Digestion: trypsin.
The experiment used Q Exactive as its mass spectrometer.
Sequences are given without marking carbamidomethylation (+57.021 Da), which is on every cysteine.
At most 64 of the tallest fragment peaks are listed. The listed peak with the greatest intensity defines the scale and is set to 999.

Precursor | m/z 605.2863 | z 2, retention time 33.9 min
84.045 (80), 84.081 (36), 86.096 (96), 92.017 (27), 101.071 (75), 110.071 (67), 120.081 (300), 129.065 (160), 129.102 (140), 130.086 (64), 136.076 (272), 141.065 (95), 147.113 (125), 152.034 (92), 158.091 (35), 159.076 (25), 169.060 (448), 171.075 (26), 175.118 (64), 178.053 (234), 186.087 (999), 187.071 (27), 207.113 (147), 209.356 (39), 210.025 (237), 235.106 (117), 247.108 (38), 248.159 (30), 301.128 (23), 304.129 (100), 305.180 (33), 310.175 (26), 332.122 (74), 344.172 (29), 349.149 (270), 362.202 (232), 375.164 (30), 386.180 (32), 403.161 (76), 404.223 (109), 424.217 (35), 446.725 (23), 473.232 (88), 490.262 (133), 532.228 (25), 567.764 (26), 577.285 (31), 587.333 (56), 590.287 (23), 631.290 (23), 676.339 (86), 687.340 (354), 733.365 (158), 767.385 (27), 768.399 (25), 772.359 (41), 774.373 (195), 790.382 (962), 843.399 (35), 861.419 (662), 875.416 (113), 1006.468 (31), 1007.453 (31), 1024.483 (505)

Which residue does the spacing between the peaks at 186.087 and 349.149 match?
A residue mass of 163.063, that of tyrosine (Y), matches the observed gap of 163.062.

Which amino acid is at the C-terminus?
Lysine (K).

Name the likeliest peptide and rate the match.
GQYAGGWQGGTK (near certain)

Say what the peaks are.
{"186.09": "b2", "790.38": "y8", "861.42": "y9", "1024.48": "y10", "169.06": "b2-NH3", "136.08": "imm Y", "349.15": "b3", "362.20": "y4", "129.07": "int. AG", "733.37": "y7", "207.11": "int. YA-CO", "129.10": "y1-H2O", "490.26": "y5", "147.11": "y1", "235.11": "int. YA", "141.07": "int. GT-H2O", "473.23": "y5-NH3", "676.34": "y6", "84.05": "imm Q-NH3", "403.16": "b4-NH3", "101.07": "imm Q", "332.12": "b3-NH3", "130.09": "y1-NH3", "84.08": "imm K-NH3", "158.09": "a2", "305.18": "y3", "1007.45": "y10-NH3", "1006.47": "y10-H2O", "248.16": "y2", "567.76": "y11-H2O^2+", "159.08": "int. GT", "301.13": "int. GGW"}
Looks chimeric with: ADFTSPADGTAR (2+), giving y1 175.12, b2 187.07, y4 404.22, y6 590.29, y7 687.34, y8 774.37, y9 875.42